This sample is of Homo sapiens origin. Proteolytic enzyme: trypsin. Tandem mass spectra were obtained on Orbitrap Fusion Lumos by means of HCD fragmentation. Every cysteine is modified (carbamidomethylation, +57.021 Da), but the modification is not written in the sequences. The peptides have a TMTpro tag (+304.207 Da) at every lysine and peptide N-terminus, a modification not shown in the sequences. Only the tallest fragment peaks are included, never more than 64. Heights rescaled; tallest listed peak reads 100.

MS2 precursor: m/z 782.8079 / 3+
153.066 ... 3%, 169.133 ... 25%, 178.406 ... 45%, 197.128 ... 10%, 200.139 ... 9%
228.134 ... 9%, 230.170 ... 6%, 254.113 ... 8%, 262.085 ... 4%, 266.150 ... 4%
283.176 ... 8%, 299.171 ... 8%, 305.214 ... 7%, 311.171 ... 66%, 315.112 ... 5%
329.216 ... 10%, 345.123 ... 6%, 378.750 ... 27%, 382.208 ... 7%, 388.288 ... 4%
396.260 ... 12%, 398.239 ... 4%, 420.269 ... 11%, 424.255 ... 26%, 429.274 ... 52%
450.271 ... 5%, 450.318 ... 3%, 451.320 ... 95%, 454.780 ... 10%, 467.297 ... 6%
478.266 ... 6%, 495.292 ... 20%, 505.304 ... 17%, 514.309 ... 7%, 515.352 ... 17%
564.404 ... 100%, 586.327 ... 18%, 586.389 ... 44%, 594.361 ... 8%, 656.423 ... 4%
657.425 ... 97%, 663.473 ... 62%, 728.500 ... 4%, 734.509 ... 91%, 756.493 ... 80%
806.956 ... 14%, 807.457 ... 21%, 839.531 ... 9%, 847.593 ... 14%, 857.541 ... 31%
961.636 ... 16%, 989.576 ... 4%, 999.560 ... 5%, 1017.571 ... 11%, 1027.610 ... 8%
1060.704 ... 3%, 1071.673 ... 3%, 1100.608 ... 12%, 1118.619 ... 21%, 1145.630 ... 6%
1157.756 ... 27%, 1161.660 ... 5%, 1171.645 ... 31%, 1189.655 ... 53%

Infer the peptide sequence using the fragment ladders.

The precursor's neutral mass is 2345.402 Da, given m/z 782.8079 and charge 3+.

The y ions, taken from the C-terminus, build up from water plus a proton (19.018):
y1 451.320: +432.302 = K(+304.21)
y2 564.404: +113.084 = L/I
y3 663.473: +99.069 = V
y4 734.509: +71.036 = A
y5 847.593: +113.084 = L/I
y6 961.636: +114.043 = N
y7 1060.704: +99.068 = V
y8 1157.756: +97.052 = P
Taking the last y ion from MH+ leaves 1188.65 = a gap, left open

Starting from a proton (1.007), the b series reads from the N-terminus:
b2 515.352: +514.345 = a gap that fits L/I + P, after taking off the terminal +304.21 (order open)
b3 586.389: +71.037 = A
b4 657.425: +71.036 = A
b5 756.493: +99.068 = V
b6 857.541: +101.048 = T
b7 1017.571: +160.030 = C(+57.02)
b8 1118.619: +101.048 = T
b9 1189.655: +71.036 = A

These steps get as far as [514.345]AAVTCTAPVNLAVLK, leaving the gaps open. Any L could be I.

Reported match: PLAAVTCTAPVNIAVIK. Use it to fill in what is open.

(+304.21)-PL weighs 514.344, for the gap of 514.345.
Its calculated mass is 2345.400 Da, and the precursor gives 2345.402.

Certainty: very strong, 99%
Fragment annotation: {"169.133": "PV-CO internal", "197.128": "PV internal", "200.139": "NI-CO internal", "228.134": "NI internal", "262.085": "TC internal", "299.171": "NIA internal", "305.214": "tag ion", "311.171": "PVN internal", "382.208": "APVN internal", "398.239": "VNIA internal", "424.255": "PVNI internal", "451.320": "y1", "495.292": "PVNIA internal", "515.352": "b2", "564.404": "y2", "586.389": "b3", "594.361": "PVNIAV internal", "656.423": "y10-H2O 2+", "657.425": "b4", "663.473": "y3", "728.500": "a5", "734.509": "y4", "756.493": "b5", "839.531": "b6-H2O", "847.593": "y5", "857.541": "b6", "961.636": "y6", "989.576": "a7", "999.560": "b7-H2O", "1017.571": "b7", "1060.704": "y7", "1100.608": "b8-H2O", "1118.619": "b8", "1157.756": "y8", "1161.660": "a9", "1171.645": "b9-H2O", "1189.655": "b9"}